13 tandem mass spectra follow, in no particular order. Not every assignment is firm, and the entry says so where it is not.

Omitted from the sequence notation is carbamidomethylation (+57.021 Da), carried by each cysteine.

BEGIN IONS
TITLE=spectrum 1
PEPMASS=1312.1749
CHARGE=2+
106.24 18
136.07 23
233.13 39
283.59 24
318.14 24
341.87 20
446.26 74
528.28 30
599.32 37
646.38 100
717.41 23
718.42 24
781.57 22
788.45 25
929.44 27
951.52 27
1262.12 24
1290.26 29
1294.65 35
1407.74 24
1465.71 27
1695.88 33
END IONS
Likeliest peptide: GMAPYGPLAASSLLSQQYAASLGLEK
Est. probability: 0.90
Monoisotopic mass: 2622.3363 Da | Bonds covered: 8 of 25 | Neutral mass: 2622.335 Da
Peak assignments:
y6 646.38
y4 446.26
internal-PYGPLA 599.32
y12 1294.65
y9 951.52
b10 929.44
y8 788.45
internal-PYG 318.14
y13 1407.74
y7 717.41
Y immonium 136.07

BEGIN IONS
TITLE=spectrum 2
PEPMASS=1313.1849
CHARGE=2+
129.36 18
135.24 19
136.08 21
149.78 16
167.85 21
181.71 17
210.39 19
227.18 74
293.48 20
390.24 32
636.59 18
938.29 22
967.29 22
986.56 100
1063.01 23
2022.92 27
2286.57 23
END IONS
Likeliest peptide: ILYITPEMAASSSFQPTLNSLVSR
Est. probability: 0.60
Neutral mass: 2624.355 Da
Peak assignments:
y9 986.56
b2 227.18
b3 390.24
Y immonium 136.08

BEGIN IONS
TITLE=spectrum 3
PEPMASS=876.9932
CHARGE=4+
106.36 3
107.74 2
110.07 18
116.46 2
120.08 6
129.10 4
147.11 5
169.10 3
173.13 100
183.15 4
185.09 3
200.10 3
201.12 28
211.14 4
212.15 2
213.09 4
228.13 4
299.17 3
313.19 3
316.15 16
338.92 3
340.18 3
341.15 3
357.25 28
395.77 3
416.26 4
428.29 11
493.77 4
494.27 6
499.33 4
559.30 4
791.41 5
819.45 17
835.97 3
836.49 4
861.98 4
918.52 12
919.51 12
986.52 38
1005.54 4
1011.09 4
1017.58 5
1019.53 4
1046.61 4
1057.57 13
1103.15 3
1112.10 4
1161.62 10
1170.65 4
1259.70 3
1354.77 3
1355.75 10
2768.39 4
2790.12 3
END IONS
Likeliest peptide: SLDPSNLEHLITPLVTIGHIALLAPDQFAAPLK
Est. probability: 0.90
Monoisotopic mass: 3503.9392 Da | Bonds covered: 10 of 32 | Neutral mass: 3503.944 Da
Peak assignments:
a2 173.13
y9 986.52
b2 201.12
y3 357.25
H immonium 110.07
b3 316.15
y10 1057.57
y4 428.29
F immonium 120.08
y1 147.11
y11 1170.65
y5 499.33
y1-H2O 129.10
internal-PL-CO 183.15
internal-DP 213.09
internal-PL 211.14
y9(2+) 493.77
internal-NL 228.13
internal-PS 185.09
y13 1354.77
internal-AP 169.10
internal-PDQ 341.15

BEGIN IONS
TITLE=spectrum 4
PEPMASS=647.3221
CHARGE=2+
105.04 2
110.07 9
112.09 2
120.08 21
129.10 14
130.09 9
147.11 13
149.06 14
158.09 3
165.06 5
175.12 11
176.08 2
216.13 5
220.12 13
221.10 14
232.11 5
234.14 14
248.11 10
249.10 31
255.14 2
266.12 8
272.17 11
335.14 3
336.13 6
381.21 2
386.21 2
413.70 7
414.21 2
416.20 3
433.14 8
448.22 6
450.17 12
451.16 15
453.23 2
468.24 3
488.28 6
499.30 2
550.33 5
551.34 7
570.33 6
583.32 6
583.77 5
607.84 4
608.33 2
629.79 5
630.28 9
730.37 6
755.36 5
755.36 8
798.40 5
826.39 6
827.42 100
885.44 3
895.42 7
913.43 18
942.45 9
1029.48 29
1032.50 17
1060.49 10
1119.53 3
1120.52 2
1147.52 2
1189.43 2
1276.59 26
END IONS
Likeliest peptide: CVRPAGNASFSK
Est. probability: 0.99
Monoisotopic mass: 1292.6296 Da | Bonds covered: 6 of 11 | Neutral mass: 1292.630 Da
Peak assignments:
F immonium 120.08
b9 913.43
a10 1032.50
y2 234.14
y1-H2O 129.10
y1 147.11
b10 1060.49
y1-NH3 130.09
b7 755.36
b9-H2O 895.42
b8(2+) 413.70
b9-H2O(2+) 448.22
b8 826.39
a8 798.40
y2-H2O 216.13
a2 232.11
a11 1119.53
b3 416.20
y4 468.24
b11 1147.52
y3 381.21
R-NH3 immonium 112.09

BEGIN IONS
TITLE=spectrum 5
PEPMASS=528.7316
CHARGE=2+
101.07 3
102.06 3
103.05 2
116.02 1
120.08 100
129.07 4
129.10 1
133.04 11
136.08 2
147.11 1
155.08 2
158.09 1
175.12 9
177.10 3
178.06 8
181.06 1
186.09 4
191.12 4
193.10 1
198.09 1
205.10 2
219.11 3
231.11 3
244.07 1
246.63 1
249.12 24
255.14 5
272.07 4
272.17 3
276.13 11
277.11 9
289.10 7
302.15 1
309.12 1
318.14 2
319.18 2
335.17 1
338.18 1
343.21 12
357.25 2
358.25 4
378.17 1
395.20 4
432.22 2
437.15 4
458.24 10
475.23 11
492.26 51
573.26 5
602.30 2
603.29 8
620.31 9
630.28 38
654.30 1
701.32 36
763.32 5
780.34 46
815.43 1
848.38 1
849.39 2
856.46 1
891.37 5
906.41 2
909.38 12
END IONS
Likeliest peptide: FECQPGYR
Est. probability: 0.99
Monoisotopic mass: 1055.4495 Da | Bonds covered: 7 of 7 | Neutral mass: 1055.449 Da
Peak assignments:
F immonium 120.08
y4 492.26
y6 780.34
a2 249.12
y7 909.38
y4-NH3 475.23
C(cam) immonium 133.04
b2 277.11
y5 620.31
y1 175.12
y5-NH3 603.29
internal-CQ 289.10
y7-H2O 891.37
y6-NH3 763.32
b3 437.15
y3 395.20
E immonium 102.06
Q immonium 101.07
internal-PG 155.08
Y immonium 136.08
internal-PGY 318.14
y1-NH3 158.09
y5-NH3(2+) 302.15
y3-NH3 378.17
y2 338.18
y4(2+) 246.63

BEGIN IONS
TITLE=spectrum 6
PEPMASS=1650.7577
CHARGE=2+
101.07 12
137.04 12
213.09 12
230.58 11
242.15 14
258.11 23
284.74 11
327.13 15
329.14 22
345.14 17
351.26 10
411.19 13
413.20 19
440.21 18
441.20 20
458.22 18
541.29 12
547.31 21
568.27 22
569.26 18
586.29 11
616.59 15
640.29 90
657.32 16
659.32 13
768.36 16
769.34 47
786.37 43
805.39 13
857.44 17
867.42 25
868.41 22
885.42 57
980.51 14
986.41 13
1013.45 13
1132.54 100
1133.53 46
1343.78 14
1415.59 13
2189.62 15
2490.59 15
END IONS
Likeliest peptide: QESLQAEVIPDPMEGEQTWPTEEELSEAK
Est. probability: 0.90
Monoisotopic mass: 3299.5027 Da | Bonds covered: 10 of 28 | Neutral mass: 3299.501 Da
Peak assignments:
y10 1132.54
b6-NH3 640.29
b8 885.42
b7-NH3 769.34
b7 786.37
b8-H2O 867.42
b2 258.11
b5-H2O 568.27
b8-NH3 868.41
internal-QAE 329.14
y5 547.31
b4-NH3 441.20
b4 458.22
b4-H2O 440.21
b5-NH3 569.26
a8 857.44
b3 345.14
b6 657.32
b7-H2O 768.36
b3-H2O 327.13
b9-H2O 980.51
internal-LQ 242.15
y7 805.39
y6-NH3 659.32
a1 101.07
internal-PD 213.09
b5 586.29

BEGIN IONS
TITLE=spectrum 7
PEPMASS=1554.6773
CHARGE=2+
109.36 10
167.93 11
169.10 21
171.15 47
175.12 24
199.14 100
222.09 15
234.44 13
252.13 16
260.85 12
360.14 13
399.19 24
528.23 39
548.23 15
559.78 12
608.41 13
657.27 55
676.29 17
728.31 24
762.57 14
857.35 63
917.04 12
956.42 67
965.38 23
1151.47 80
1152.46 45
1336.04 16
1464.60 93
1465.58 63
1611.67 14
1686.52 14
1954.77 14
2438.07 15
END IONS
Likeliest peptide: VVVPATEEEAEVDEFPTDGEMSAQEEDR
Est. probability: 0.90
Monoisotopic mass: 3107.3401 Da | Bonds covered: 9 of 27 | Neutral mass: 3107.340 Da
Peak assignments:
b2 199.14
y13 1464.60
y10 1151.47
internal-PATEEE 657.27
a2 171.15
y1 175.12
internal-PATE 399.19
y8 965.38
internal-PA 169.10
y5 676.29
y4 548.23
y17 1954.77
y14 1611.67
internal-TEE 360.14

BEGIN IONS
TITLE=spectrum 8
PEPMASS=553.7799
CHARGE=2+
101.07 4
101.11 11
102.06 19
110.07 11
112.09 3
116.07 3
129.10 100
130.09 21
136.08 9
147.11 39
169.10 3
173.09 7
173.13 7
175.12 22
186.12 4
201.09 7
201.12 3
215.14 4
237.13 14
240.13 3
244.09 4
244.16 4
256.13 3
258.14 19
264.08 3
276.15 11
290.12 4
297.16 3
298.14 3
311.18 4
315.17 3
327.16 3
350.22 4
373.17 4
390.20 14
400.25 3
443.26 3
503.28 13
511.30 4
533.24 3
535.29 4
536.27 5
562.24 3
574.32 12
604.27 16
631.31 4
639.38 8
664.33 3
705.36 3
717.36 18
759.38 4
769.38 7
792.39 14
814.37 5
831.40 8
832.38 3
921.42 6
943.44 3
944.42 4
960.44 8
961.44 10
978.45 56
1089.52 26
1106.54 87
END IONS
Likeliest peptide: KGESMALNEK
Est. probability: 0.98
Monoisotopic mass: 1105.5438 Da | Bonds covered: 9 of 9 | Neutral mass: 1105.545 Da
Peak assignments:
y1-H2O 129.10
prec 1106.54
y9 978.45
y1 147.11
y1-NH3 130.09
y2-H2O 258.14
E immonium 102.06
b7 717.36
b6 604.27
y7 792.39
y3 390.20
y4 503.28
y5 574.32
y2 276.15
a1 101.11
b9 isotope 961.44
b9 960.44
b8 831.40
y8 921.42
b8-NH3 814.37
y3-NH3 373.17
internal-NE 244.09
b2 186.12
internal-SMA 290.12
y6 705.36
b3-NH3 298.14
b3 315.17
b5 533.24
b3-H2O 297.16
b2-NH3 169.10

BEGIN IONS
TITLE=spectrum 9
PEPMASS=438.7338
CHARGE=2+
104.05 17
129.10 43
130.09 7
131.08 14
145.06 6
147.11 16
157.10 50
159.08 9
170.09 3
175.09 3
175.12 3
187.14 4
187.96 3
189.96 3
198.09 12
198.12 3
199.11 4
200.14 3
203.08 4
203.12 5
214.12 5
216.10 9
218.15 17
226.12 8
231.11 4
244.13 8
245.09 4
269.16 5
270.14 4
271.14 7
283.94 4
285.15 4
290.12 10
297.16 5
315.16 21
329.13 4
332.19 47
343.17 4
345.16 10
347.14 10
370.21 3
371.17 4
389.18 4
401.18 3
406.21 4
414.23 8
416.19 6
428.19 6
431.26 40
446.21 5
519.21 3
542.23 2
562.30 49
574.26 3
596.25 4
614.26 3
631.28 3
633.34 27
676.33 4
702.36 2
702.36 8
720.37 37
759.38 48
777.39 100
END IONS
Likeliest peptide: VGSAMVNAK
Est. probability: 0.99
Monoisotopic mass: 875.4535 Da | Bonds covered: 8 of 8 | Neutral mass: 875.453 Da
Peak assignments:
y8 777.39
b2 157.10
y5 562.30
y8-H2O 759.38
y3 332.19
a2 129.10
y4 431.26
y7 720.37
y6 633.34
b4 315.16
M immonium 104.05
y2 218.15
y1 147.11
internal-SA-CO 131.08
internal-GSA-H2O 198.09
internal-SAM 290.12
internal-GSAM 347.14
internal-MVN 345.16
internal-SA 159.08
internal-GSA 216.10
y7-H2O 702.36
b3 244.13
b3-H2O 226.12
y4-NH3 414.23
y1-NH3 130.09
internal-GS 145.06
b5-H2O 428.19
internal-AMVN 416.19
internal-VN 214.12
b4-H2O 297.16
b5 446.21
internal-MV-CO 203.12
internal-AM 203.08
internal-VNA 285.15
internal-MV 231.11
internal-SAMV 389.18
y2-H2O 200.14
internal-AM-CO 175.09

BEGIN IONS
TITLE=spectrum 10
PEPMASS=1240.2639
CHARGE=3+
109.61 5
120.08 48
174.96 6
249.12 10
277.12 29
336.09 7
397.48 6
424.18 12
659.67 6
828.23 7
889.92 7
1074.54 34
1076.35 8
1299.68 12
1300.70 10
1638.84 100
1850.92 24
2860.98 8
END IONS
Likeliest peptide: EFFVDDFEELLEVQQPDPNQPKPEGSETSVLR
Est. probability: 0.60
Neutral mass: 3717.770 Da
Peak assignments:
y15 1638.84
F immonium 120.08
y10 1074.54
b2 277.12
y17 1850.92
b3 424.18
y12 1299.68
a2 249.12

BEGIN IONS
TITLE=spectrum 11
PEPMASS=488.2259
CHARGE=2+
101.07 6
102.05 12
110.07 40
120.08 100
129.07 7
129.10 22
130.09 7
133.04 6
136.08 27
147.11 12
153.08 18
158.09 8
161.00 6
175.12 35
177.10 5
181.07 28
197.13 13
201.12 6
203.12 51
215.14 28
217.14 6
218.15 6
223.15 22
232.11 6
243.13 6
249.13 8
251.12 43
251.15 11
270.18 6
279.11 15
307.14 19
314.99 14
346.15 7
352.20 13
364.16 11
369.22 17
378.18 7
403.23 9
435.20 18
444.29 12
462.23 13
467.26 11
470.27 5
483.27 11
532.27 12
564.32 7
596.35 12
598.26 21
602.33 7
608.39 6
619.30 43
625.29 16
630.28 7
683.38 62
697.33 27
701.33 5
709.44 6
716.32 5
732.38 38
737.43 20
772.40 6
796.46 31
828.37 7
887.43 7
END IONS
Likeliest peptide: FMVYGACK
Est. probability: 0.99
Monoisotopic mass: 974.4354 Da | Bonds covered: 7 of 7 | Neutral mass: 974.437 Da
Peak assignments:
F immonium 120.08
a2 251.12
Y immonium 136.08
y6 697.33
y1-H2O 129.10
b5 598.26
y2 307.14
y4 435.20
b2 279.11
y1 147.11
y7 828.37
b3 378.18
y1-NH3 130.09
C(cam) immonium 133.04

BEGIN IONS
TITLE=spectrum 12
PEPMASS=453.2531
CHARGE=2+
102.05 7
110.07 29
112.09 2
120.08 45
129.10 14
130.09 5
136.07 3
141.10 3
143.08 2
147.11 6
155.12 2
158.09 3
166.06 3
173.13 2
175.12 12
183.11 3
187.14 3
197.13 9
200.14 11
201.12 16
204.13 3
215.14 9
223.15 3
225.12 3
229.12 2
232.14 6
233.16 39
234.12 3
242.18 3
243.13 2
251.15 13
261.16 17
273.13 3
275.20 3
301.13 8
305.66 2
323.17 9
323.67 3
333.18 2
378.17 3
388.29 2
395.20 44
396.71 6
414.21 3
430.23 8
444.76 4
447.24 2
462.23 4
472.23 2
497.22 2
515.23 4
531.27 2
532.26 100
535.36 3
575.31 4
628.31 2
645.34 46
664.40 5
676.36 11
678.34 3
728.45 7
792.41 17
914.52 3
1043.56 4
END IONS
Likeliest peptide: LFLHYGR
Est. probability: 0.99
Monoisotopic mass: 904.4919 Da | Bonds covered: 6 of 6 | Neutral mass: 904.492 Da
Peak assignments:
y4 532.26
y5 645.34
F immonium 120.08
y3 395.20
a2 233.16
H immonium 110.07
y6 792.41
b2 261.16
internal-LH 251.15
y1 175.12
y5(2+) 323.17
internal-HY 301.13
y2 232.14
y6(2+) 396.71
y4-NH3 515.23
internal-LHY 414.21
y1-NH3 158.09
internal-LH-CO 223.15
Y immonium 136.07
internal-HY-CO 273.13
y3-NH3 378.17
R-NH3 immonium 112.09
y5-NH3 628.31

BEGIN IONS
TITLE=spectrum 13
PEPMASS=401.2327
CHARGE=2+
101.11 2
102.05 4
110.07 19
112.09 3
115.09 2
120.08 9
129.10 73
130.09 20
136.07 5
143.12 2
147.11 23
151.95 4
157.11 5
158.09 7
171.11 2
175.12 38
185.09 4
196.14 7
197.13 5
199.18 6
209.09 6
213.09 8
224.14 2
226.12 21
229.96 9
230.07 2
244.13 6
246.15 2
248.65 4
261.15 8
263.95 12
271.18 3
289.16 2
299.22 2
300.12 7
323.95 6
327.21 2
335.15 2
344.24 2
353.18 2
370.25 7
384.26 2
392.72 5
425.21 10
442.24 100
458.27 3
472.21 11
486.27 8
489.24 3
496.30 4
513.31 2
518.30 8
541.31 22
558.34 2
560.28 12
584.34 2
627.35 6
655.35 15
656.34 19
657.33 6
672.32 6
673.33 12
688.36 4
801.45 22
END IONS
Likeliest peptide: KIAAENR
Est. probability: 0.85
Monoisotopic mass: 800.4505 Da | Bonds covered: 5 of 6 | Neutral mass: 800.451 Da
Peak assignments:
y1 175.12
prec 801.45
y6-NH3 656.34
y6-H2O 655.35
y5 560.28
y4-NH3 472.21
y1-NH3 158.09
b6 627.35
prec-NH3(2+) 392.72
y1-H2O 157.11
E immonium 102.05
y4 489.24
R-NH3 immonium 112.09
a1 101.11
y2 289.16
b4 384.26

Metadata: The sample was obtained from Homo sapiens. Digestion of the proteins employed trypsin. What were the spectra measured on? Q Exactive. Peaks come from MaxQuant's processed lists, in which most multiply charged fragments are given as 1+.